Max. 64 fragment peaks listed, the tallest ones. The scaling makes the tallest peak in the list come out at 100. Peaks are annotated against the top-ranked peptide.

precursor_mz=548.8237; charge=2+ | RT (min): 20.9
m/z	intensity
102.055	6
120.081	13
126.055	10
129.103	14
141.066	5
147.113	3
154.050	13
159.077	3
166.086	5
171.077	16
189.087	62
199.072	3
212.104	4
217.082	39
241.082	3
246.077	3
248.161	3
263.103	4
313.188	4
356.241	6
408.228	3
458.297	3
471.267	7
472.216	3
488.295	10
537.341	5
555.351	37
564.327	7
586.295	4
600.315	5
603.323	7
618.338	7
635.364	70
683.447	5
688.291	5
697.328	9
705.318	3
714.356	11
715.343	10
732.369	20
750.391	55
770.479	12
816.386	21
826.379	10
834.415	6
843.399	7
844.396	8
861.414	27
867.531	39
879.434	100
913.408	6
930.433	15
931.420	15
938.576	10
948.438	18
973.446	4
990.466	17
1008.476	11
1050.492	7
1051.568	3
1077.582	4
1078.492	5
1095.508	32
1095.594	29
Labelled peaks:
867.53: y_8
555.35: y_5
129.10: y_1-H2O
770.48: y_7
938.58: y_9
537.34: y_5-H2O
683.45: y_6
141.07: b_2-H2O
212.10: b_3-H2O
147.11: y_1
248.16: y_2
458.30: y_4
159.08: b_2
Suggested sequence: GTAPSKPPLTK
Match probability: 90%
Molecular formula: C49H85N13O15
Calculated monoisotopic mass: 1095.6288 Da
Cleavages seen: 8 of 10
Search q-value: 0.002
Protein: Serine/threonine-protein kinase WNK1 (WNK1, Q9H4A3)
Protein positions: 1748-1758
Taxon: Homo sapiens
Stretches of unproven order: G1-T2, P8-L9
Probable second peptide in the scan: SEEDARKNF, charge 2, m/z 548.26; its peaks: y_1 166.09, b_2 217.08, y_3 408.23, y_4 564.33, y_5 635.36, b_6 688.29, y_6 750.39, b_7 816.39, y_7 879.43, b_8 930.43, y_8 1008.48

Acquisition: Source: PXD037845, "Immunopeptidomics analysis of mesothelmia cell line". The specimen is from Homo sapiens. The peptides under study were measured in the absence of a protease digestion step. The peptides were measured on Orbitrap Fusion.